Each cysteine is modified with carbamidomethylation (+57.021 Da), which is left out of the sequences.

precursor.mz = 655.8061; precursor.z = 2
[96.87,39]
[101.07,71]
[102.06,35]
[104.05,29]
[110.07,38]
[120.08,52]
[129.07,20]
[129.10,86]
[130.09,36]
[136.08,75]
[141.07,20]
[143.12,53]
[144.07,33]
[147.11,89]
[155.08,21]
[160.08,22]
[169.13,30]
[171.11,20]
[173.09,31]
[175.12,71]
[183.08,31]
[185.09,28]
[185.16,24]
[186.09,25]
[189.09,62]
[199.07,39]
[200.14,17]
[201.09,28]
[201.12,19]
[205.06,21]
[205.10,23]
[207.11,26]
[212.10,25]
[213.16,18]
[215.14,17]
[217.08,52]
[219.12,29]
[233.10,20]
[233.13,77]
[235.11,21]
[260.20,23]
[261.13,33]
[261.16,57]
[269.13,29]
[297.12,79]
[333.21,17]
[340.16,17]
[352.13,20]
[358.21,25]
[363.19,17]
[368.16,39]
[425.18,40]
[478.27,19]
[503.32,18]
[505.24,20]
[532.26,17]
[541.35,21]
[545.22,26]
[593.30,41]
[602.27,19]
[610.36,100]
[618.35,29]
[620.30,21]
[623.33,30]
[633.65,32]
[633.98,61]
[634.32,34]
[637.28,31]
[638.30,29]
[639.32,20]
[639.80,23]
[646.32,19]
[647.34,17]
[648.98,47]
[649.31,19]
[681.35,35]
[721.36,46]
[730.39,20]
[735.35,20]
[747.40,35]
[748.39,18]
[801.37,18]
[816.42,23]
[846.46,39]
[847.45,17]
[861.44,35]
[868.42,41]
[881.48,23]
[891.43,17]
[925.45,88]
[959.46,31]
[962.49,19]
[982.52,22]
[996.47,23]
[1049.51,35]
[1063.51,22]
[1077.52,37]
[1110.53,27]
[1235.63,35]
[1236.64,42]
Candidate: EAGGAGFQDAM(+15.99)LK (99%)
Mods: oxidation on M11; Theoretical neutral mass: 1309.5973 Da; Precursor error: +0.3 ppm; Intensity explained: 30%; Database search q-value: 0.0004; Observed mass: 1309.598 Da
Peak labels: {"101.07": "imm. Q", "102.06": "a1", "104.05": "imm. M", "120.08": "imm. F", "129.10": "y1-H2O", "130.09": "y1-NH3", "147.11": "y1", "173.09": "a2", "183.08": "b2-H2O", "186.09": "internal-AGG", "201.09": "b2", "260.20": "y2", "297.12": "b4-H2O", "368.16": "b5-H2O", "425.18": "b6-H2O", "478.27": "y4", "593.30": "y5", "721.36": "y6", "861.44": "y8-CH4SO", "868.42": "y7", "925.45": "y8", "996.47": "y9", "1110.53": "y11"}

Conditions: Recorded for this sample: organism: Synechococcus; treatment: cyanophage infection. The proteins were cleaved with trypsin. Instrument used: Q Exactive. Fragmentation used: HCD.